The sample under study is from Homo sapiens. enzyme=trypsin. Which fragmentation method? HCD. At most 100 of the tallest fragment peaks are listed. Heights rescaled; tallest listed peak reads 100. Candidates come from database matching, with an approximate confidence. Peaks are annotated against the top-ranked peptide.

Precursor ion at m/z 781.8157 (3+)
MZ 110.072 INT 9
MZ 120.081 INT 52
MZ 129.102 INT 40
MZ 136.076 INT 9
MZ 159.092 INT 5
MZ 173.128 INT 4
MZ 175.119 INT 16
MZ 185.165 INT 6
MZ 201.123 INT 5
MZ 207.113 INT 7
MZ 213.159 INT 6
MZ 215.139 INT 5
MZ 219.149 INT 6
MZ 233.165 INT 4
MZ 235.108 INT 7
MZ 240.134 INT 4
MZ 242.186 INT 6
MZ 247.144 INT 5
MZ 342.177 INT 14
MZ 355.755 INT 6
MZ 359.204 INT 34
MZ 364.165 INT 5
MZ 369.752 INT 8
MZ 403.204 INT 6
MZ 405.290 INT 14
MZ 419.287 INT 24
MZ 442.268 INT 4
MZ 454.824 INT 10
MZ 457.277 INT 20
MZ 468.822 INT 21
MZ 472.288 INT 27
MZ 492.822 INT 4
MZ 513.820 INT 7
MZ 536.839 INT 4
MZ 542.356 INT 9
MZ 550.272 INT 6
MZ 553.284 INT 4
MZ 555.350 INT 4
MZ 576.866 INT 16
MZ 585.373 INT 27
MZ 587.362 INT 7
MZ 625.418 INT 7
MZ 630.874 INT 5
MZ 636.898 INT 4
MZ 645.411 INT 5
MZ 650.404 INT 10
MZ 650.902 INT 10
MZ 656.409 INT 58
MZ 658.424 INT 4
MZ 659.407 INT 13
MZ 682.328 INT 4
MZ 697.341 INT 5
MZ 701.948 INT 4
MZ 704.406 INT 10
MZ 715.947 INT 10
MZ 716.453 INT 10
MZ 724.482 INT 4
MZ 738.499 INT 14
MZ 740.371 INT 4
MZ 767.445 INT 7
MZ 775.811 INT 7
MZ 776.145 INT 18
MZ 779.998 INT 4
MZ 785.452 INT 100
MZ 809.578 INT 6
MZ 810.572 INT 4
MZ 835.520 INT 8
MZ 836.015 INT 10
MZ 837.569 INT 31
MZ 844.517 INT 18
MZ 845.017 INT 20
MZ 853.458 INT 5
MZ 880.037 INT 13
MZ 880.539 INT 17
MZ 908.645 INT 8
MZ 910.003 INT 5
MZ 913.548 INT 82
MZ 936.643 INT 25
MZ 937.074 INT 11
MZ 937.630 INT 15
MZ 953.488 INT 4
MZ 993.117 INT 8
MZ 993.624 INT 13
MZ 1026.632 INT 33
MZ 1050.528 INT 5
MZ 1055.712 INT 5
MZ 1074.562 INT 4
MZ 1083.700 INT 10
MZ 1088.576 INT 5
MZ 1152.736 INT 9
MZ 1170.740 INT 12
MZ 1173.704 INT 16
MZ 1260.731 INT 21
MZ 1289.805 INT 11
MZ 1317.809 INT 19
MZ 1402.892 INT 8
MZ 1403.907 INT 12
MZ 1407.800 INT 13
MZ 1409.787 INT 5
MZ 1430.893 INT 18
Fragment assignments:
y1	175.119
y3	359.204
y4	472.288
y5	585.373
y6	656.409
y7	785.452
y8	913.548
y8(2+)	457.277
y9	1026.632
y9(2+)	513.820
y10	1173.704
y11	1260.731
y11(2+)	630.874
y12	1407.800
y12(2+)	704.406
b6	625.418
b7	738.499
b7(2+)	369.752
b8	837.569
b8(2+)	419.287
b9	936.643
b9(2+)	468.822
b10	1083.700
b10(2+)	542.356
b11	1170.740
b12	1317.809
b12(2+)	659.407
b13	1430.893
b13(2+)	715.947
b14(2+)	779.998
b15(2+)	844.517
b16(2+)	880.037
b18(2+)	993.117
y3-NH3	342.177
y7-H2O	767.445
b11-H2O	1152.736
b11-H2O(2+)	576.866
b12-H2O(2+)	650.404
b15-H2O(2+)	835.520
a8	809.578
a9	908.645
a10	1055.712
a12	1289.805
a13	1402.892
precursor-H2O(3+)	775.811
precursor-NH3(3+)	776.145
int LV-CO	185.165
int FS-CO	207.113
int LV	213.159
int VF-CO	219.149
int FS	235.108
int IK	242.186
int VF	247.144
int IKEA	442.268
immonium F	120.081
b12-H2O(2+) 13C	650.902
b13(2+) 13C	716.453
b15-H2O(2+) 13C	836.015
b15(2+) 13C	845.017
b16(2+) 13C	880.539
b18(2+) 13C	993.624
a13 13C	1403.907
Matches:
1. GKRLGILVVFSFIKEAILPSR, 99%
Monoisotopic mass: 2342.4202 Da | Bonds covered: 14 of 20 | Neutral mass: 2342.425 Da | Order not fixed by the main ion series: G1-I6, P19-S20